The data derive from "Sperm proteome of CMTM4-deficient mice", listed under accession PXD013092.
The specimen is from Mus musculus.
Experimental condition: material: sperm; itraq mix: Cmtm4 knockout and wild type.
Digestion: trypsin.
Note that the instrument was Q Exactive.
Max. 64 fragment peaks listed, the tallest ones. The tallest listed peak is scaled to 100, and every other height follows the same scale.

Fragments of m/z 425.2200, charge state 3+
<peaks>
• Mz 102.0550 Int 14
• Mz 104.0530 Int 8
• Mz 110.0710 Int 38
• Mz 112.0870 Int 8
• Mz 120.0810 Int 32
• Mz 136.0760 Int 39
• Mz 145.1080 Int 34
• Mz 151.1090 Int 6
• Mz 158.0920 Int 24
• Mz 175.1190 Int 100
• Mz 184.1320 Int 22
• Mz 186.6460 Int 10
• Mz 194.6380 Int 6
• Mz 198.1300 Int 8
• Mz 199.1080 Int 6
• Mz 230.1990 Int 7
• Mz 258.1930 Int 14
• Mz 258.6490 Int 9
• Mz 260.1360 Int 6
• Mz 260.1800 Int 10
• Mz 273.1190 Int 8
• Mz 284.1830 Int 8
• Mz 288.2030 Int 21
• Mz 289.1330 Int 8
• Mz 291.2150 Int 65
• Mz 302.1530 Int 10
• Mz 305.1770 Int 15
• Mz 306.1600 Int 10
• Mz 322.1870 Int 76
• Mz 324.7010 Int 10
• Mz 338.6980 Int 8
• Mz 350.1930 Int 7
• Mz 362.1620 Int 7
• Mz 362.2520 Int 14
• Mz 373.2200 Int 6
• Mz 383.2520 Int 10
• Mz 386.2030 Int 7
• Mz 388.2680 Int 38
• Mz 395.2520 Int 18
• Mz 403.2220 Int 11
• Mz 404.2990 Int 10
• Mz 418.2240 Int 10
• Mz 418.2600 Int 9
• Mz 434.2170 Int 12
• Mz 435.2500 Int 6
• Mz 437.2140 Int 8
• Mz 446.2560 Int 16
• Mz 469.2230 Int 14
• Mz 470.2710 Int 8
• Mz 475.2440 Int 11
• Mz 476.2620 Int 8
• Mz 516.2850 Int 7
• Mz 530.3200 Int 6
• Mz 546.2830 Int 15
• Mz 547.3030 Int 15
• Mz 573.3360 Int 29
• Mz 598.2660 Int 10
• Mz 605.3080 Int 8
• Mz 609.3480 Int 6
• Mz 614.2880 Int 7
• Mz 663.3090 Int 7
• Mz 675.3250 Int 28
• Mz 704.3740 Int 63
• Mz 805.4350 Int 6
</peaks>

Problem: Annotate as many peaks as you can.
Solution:
- 175.12: y1 +R
- 306.16: y2 +M
- 469.22: y3 +Y
- 598.27: y4 +E
- 151.11: b1^2 +[iTRAQ4plex]-R
- 338.70: b4^2 +VFE
- 805.44: b5 +E
- 403.22: b5^2
- 158.09: y1-17
- 289.13: y2-17
- 383.25: b2-17
- 530.32: b3-17
- 102.06: imm(E)
- 104.05: imm(M)
- 112.09: imm(R-17)
- 120.08: imm(F)
- 136.08: imm(Y)
- 145.11: whole tag

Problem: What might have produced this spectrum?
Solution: [iTRAQ4plex]-RVFEEYMR
How sure: very high